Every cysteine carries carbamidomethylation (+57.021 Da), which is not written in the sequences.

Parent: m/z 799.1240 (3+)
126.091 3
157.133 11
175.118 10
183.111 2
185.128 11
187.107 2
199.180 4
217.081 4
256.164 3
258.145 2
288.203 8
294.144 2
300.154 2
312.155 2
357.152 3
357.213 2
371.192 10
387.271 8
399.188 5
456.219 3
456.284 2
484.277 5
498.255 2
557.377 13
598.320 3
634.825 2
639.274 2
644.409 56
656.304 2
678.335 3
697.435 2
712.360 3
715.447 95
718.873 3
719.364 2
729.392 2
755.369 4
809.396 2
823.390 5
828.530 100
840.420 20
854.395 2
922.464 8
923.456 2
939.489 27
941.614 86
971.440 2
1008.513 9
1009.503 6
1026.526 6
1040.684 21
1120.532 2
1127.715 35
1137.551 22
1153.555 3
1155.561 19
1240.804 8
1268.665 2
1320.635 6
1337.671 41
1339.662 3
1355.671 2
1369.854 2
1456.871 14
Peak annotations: 175.12 -> y1 +R | 288.20 -> y2 +L | 387.27 -> y3 +V | 557.38 -> y4 +K[Acetyl] | 644.41 -> y5 +S | 715.45 -> y6 +A | 828.53 -> y7 +I | 941.61 -> y8 +L | 1040.68 -> y9 +V | 1127.72 -> y10 +S | 1240.80 -> y11 +L | 1456.87 -> y13 +SE | 185.13 -> b2 +AI | 256.16 -> b3 +A | 371.19 -> b4 +D | 484.28 -> b5 +I | 598.32 -> b6 +N | 712.36 -> b7 +N | 840.42 -> b8 +Q | 939.49 -> b9 +V | 1026.53 -> b10 +S | 1155.56 -> b11 +E | 1355.67 -> b13 +LS | 697.44 -> y6-H2O | 823.39 -> b8-NH3 | 922.46 -> b9-NH3 | 1008.51 -> b10-H2O | 1009.50 -> b10-NH3 | 1137.55 -> b11-H2O | 1337.67 -> b13-H2O | 157.13 -> a2 | 456.28 -> a5 | 187.11 -> int(VS) | 217.08 -> int(SE) | 258.15 -> int(SK[Acetyl]) | 300.15 -> int(IAD) | 357.15 -> int(NNQ) | 357.21 -> int(SK[Acetyl]V) | 456.22 -> int(NNQV) | 126.09 -> imm K(ac)-NH3
Best hit: AIADINNQVSELSVLIASK[Acetyl]VLR
Confidence: 90%
Mods: acetylation on K19; Precursor mass error: +0.8 ppm; Matched intensity: 91%; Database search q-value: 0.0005

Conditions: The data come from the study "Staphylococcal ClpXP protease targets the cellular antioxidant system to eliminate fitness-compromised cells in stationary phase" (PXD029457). The sample was prepared from Staphylococcus aureus. Proteins were proteolysed with trypsin. Instrument for these spectra: Orbitrap Fusion Lumos.